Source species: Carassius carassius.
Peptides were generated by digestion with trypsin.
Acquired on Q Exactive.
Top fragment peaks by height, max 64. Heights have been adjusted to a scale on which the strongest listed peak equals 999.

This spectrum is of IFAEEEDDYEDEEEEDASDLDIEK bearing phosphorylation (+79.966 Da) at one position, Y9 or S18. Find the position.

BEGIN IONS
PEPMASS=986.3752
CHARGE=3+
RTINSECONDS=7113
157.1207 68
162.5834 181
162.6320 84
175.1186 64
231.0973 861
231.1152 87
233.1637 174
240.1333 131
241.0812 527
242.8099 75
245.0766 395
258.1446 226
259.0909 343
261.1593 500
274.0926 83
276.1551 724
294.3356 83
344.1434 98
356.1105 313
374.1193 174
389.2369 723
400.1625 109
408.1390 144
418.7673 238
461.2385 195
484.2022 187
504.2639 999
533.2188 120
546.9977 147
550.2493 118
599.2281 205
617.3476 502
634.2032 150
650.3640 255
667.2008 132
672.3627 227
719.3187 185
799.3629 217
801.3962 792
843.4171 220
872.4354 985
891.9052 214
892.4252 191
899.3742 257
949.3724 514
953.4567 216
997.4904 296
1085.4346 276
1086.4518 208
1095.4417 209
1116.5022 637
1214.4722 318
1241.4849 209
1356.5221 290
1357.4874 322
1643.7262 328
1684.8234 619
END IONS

The assignment to S18 agrees with y9+ at 1085.4346, y10+ at 1214.4722 and b11+ at 1356.5221, while the assignment to Y9 does not. S18 is the site: IFAEEEDDYEDEEEEDAS[Phospho]DLDIEK.

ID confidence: 99%
Fragment matches: int EE-CO 231.0973 | a2+ 233.1637 | int EE-H2O 241.0812 | int ED 245.0766 | y2-H2O+ 258.1446 | int EE 259.0909 | b2+ 261.1593 | y2+ 276.1551 | int DLD 344.1434 | int EED 374.1193 | y3+ 389.2369 | int DYE 408.1390 | b4+ 461.2385 | y4+ 504.2639 | y10-NH3++ 599.2281 | y5+ 617.3476 | b6+ 719.3187 | y7-H3PO4+ 801.3962 | y8-H3PO4+ 872.4354 | y7+ 899.3742 | b8+ 949.3724 | y9+ 1085.4346 | y10-H3PO4+ 1116.5022 | y10+ 1214.4722 | b10+ 1241.4849 | b11+ 1356.5221